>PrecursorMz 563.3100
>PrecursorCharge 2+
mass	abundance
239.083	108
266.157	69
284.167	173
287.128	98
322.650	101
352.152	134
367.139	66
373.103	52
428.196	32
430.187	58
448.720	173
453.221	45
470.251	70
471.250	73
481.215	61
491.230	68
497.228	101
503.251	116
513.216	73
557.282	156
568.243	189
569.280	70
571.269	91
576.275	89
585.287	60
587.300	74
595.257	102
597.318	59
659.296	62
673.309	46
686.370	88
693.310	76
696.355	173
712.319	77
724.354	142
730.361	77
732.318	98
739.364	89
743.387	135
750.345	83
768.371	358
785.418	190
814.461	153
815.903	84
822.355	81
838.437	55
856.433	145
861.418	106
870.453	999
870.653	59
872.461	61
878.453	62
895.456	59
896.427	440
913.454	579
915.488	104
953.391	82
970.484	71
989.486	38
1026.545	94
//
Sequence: VIGAGK[Carbamyl]SWHK [85%]
Molecular formula: C51H80N16O13; Monoisotopic mass: 1124.6091 Da; Mass error: -3.2 ppm; Matched intensity: 34%; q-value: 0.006; Protein match: Cysteine and glycine-rich protein 1 (Csrp1, P97315); Measured neutral mass: 1124.605 Da; Stretches of unproven order: G5-K6, H9-K10
Peak identities:
m/z 913.454: y8
m/z 896.427: y8-NH3
m/z 768.371: y6-NH3
m/z 785.418: y6
m/z 284.167: y2
m/z 448.720: y8-NH3^2+
m/z 557.282: y4
m/z 856.433: y7
m/z 1026.545: y9
m/z 470.251: y3
m/z 895.456: y8-H2O
m/z 838.437: y7-H2O
m/z 453.221: y3-NH3

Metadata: Species of origin: Mus musculus. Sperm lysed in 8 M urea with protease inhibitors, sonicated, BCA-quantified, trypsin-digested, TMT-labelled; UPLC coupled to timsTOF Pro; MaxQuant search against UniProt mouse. Sample conditions: material: sperm from caudal epididymis; time: 8 weeks old; multiplexed genotypes: Tmem232 knockout and wild type. The peptides come from proteins digested with trypsin. Source instrument: timsTOF Pro. Processing: isotope clusters collapsed and converted to charge 1; other peaks left as measured.